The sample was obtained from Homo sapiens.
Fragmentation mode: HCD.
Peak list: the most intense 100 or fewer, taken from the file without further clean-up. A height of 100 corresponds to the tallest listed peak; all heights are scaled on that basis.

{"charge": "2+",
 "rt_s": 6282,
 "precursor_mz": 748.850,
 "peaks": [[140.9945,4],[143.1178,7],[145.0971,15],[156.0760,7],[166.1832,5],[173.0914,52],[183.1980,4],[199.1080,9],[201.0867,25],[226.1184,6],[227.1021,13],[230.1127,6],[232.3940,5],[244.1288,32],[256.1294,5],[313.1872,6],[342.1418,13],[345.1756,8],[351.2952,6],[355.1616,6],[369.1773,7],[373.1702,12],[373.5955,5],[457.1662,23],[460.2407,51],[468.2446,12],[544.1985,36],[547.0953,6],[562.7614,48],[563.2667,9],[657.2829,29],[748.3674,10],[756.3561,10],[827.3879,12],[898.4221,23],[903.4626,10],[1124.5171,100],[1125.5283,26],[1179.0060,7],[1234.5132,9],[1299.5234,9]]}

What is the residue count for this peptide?
15 residues long.

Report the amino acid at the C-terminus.
It is histidine (H).

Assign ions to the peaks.
y1 at 156.08; y3 at 342.14; y4 at 457.17; y5 at 544.20; y6 at 657.28; y7 at 756.36; y8 at 827.39; y9 at 898.42; y11 at 1124.52; y11^2 at 562.76; b2 at 173.09; b3 at 244.13; b4 at 373.17; b3-H2O at 226.12; b4-H2O at 355.16; a2 at 145.10; a4 at 345.18; int(EP-CO) at 199.11; int(AE) at 201.09; int(EP) at 227.10; int(AAEP) at 369.18; int(PEAAV) at 468.24; y11^2 iso1 at 563.27; y11 iso1 at 1125.53

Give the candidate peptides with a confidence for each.
TAAEPEAAVISN[+0.9840]GEH (confidence 99%)

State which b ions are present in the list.
b2, b3 and b4.